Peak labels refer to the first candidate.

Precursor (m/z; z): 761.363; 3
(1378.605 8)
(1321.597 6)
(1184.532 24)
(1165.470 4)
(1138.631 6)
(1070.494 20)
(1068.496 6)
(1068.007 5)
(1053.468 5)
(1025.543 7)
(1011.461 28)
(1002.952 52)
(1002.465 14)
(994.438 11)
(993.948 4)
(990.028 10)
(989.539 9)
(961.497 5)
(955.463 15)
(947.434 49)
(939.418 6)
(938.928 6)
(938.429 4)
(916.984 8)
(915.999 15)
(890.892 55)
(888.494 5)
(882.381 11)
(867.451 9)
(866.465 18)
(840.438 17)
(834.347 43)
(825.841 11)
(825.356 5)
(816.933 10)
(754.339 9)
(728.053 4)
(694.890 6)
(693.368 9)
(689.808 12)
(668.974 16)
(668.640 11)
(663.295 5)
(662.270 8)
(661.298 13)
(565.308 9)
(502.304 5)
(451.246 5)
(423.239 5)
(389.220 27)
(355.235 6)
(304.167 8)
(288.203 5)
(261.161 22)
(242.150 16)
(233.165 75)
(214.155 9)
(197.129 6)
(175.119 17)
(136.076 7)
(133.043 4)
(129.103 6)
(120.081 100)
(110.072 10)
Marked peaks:
175.12 → y_1 +R
288.20 → y_2 +L
565.31 → y_4 +NY
693.37 → y_5 +Q
840.44 → y_6 +F
955.46 → y_7 +D
1070.49 → y_8 +N[Deamidated]
1184.53 → y_9 +N
1321.60 → y_10 +H
661.30 → y_10²⁺
1378.61 → y_11 +G
689.81 → y_11²⁺
754.34 → y_12²⁺ +E
834.35 → y_13²⁺ +C[Carbamidomethyl]
890.89 → y_14²⁺ +L
947.43 → y_15²⁺ +L
1011.46 → y_16²⁺ +Q
1068.01 → y_17²⁺ +L
261.16 → b_2 +FL
389.22 → b_3 +Q
502.30 → b_4 +L
938.43 → y_7-NH3
1053.47 → y_8-NH3
825.84 → y_13-NH3²⁺
882.38 → y_14-NH3²⁺
938.93 → y_15-NH3²⁺
1002.47 → y_16-H2O²⁺
1002.95 → y_16-NH3²⁺
233.17 → a_2
214.16 → LQ-CO internal
242.15 → LQ internal
355.24 → LQL internal
110.07 → imm H
120.08 → imm F
133.04 → imm C(cam)
136.08 → imm Y
What it could be:
1. FLQLLC[Carbamidomethyl]EGHNN[Deamidated]DFQNYLR	98%
Modified residues: carbamidomethylation on C6 and deamidation on N11
Explained intensity: 77%
Bonds covered: 16 of 17
Protein: Ryanodine receptor 1 (Ryr1, E9PZQ0)
Residues: 3890-3907
Taxon: Mus musculus
Precursor neutral mass: 2281.067 Da

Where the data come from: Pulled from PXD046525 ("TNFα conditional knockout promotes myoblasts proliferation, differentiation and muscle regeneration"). Origin (species): Mus musculus. The sample: material: primary myoblasts; genotype: floxed control (Tnf flox); time: 2 days differentiation; extract: nuclear protein fraction. The peptides result from digestion with trypsin. Which instrument and fragmentation? Orbitrap Exploris 480 and HCD.